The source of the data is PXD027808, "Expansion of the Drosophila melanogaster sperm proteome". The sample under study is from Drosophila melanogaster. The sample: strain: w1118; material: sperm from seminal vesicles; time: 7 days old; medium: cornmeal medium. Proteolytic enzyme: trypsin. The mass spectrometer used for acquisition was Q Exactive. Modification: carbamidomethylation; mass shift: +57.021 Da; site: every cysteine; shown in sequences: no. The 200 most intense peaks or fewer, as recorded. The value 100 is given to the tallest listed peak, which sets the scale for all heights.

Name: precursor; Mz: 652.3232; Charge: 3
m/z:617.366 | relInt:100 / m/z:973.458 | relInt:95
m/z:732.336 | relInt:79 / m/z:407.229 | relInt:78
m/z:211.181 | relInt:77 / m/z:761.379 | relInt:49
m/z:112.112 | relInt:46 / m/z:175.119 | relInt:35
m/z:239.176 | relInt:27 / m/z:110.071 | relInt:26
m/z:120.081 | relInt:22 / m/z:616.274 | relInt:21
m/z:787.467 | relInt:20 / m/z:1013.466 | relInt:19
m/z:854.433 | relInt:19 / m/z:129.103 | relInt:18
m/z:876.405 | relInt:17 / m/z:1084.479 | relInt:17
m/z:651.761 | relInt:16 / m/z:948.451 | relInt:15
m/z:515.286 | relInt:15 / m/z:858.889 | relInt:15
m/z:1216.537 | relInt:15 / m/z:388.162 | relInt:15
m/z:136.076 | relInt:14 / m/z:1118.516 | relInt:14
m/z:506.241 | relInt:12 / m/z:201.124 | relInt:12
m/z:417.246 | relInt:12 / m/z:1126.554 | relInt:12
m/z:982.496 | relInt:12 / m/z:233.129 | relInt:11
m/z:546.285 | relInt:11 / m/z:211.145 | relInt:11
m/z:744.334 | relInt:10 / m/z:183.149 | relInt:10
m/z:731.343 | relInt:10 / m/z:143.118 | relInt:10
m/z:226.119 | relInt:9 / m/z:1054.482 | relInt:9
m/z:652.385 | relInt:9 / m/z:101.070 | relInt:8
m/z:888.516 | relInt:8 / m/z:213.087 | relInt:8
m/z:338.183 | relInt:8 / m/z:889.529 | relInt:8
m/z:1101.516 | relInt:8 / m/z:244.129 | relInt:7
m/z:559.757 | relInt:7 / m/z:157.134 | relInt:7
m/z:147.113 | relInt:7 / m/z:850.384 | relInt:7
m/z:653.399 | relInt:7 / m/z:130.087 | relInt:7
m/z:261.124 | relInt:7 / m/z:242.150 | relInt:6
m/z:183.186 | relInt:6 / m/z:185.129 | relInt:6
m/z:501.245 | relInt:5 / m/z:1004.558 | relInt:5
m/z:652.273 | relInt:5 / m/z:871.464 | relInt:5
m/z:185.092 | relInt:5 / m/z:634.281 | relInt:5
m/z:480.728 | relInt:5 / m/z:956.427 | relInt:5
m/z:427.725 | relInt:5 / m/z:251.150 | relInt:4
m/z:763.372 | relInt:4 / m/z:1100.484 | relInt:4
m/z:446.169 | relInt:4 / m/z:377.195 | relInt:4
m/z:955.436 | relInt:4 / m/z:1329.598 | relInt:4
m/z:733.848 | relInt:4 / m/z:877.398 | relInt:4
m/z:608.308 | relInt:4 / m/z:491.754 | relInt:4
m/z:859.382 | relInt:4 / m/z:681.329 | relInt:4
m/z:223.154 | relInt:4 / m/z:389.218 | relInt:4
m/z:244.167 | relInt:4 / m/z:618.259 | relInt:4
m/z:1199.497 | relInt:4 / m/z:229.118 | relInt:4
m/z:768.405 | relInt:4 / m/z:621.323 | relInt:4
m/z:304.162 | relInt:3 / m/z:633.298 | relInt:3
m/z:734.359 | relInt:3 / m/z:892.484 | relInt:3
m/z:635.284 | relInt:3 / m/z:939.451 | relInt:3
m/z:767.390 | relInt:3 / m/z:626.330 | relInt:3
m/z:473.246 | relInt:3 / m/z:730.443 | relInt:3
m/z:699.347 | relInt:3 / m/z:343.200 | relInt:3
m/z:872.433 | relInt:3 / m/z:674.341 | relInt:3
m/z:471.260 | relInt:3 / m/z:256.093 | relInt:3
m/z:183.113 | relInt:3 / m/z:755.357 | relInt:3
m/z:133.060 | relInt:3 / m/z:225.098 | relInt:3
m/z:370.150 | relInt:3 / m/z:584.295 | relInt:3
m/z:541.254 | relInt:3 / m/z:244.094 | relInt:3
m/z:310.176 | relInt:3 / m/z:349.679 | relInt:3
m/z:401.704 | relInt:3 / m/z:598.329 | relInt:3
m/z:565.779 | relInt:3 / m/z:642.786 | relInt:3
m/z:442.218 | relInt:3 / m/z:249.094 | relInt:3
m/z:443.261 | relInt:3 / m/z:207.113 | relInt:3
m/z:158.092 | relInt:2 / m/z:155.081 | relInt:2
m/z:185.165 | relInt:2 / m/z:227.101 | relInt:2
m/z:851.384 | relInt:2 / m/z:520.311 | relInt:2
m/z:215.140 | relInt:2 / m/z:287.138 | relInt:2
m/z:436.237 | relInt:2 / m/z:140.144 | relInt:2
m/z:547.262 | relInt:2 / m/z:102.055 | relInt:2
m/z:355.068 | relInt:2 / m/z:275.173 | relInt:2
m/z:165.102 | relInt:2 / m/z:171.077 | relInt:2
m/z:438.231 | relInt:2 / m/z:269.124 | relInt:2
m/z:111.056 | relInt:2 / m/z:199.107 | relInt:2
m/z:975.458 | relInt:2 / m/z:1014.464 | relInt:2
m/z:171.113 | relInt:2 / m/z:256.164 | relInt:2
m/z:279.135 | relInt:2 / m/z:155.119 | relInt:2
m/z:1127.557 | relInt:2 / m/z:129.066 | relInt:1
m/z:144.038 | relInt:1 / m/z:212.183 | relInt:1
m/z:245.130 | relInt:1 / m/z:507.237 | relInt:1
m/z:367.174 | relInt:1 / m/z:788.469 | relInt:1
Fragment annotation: 175.119 -> y1 | 304.162 -> y2 | 417.246 -> y3 | 546.285 -> y4 | 674.341 -> y5 | 761.379 -> y6 | 876.405 -> y7 | 973.458 -> y8 | 1101.516 -> y9 | 1216.537 -> y10 | 733.848 -> y12++ | 858.889 -> y14++ | 239.176 -> b2 | 626.330 -> b5 | 854.433 -> b7 | 427.725 -> b7++ | 982.496 -> b8 | 491.754 -> b8++ | 158.092 -> y1-NH3 | 287.138 -> y2-NH3 | 956.427 -> y8-NH3 | 1084.479 -> y9-NH3 | 850.384 -> y14-NH3++ | 471.260 -> b4-H2O | 211.181 -> a2 | 338.183 -> internal SHL | 370.150 -> internal YSH-H2O | 388.162 -> internal YSH | 501.245 -> internal LYSH | 101.070 -> Q immonium | 102.055 -> E immonium | 110.071 -> H immonium | 136.076 -> Y immonium | 212.183 -> a2 isotope
Peptide call: [+26.0157]-VLYSHLDQPDSQEIER [80%]
Neutral mass: 1953.948 Da